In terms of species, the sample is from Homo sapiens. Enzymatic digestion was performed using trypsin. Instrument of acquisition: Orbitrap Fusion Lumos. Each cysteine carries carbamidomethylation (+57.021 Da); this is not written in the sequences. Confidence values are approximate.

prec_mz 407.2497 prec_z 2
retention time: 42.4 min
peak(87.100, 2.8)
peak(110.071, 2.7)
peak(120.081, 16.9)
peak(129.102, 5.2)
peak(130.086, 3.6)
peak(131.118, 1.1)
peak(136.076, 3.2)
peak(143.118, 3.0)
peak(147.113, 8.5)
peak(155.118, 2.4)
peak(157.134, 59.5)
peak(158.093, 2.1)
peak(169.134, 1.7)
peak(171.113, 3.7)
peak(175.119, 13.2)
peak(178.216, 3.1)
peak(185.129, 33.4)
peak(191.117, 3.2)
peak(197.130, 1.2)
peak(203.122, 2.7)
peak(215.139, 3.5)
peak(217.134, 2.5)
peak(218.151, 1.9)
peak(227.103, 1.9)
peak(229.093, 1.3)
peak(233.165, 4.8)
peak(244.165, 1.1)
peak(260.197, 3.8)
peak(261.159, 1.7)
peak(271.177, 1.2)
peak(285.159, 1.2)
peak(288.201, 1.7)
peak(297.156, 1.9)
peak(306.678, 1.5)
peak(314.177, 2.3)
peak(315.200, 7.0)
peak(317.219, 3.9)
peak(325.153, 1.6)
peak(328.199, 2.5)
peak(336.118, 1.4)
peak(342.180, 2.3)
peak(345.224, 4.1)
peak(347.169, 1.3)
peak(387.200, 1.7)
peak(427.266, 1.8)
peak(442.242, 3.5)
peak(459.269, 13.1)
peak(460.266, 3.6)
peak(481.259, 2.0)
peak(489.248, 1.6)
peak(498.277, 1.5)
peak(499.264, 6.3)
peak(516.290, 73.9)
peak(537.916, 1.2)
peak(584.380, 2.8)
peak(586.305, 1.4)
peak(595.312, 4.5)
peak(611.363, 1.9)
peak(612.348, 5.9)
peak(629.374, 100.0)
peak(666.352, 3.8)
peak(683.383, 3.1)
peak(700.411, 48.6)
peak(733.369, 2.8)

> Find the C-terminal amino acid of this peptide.
The residue is arginine (R).

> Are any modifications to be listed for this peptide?
Nope.

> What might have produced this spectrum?
- LALGNGLR [98%]

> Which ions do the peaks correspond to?
629.374 = y6, 516.290 = y5, 157.134 = a2, 700.411 = y7, 185.129 = b2, 175.119 = y1, 459.269 = y4, 499.264 = y5-NH3, 612.348 = y6-NH3, 345.224 = y3, 171.113 = int(LG), 442.242 = y4-NH3, 683.383 = y7-NH3, 143.118 = int(LG-CO), 328.199 = y3-NH3, 342.180 = int(LGNG), 158.093 = y1-NH3, 288.201 = y2, 306.678 = y6-NH3^2, 229.093 = int(GNG), 271.177 = y2-NH3

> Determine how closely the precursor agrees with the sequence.
A theoretical m/z of 407.2507 puts the error at -2.4 ppm.

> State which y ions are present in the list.
y1, y2, y3, y4, y5, y6 and y7.

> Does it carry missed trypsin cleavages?
No.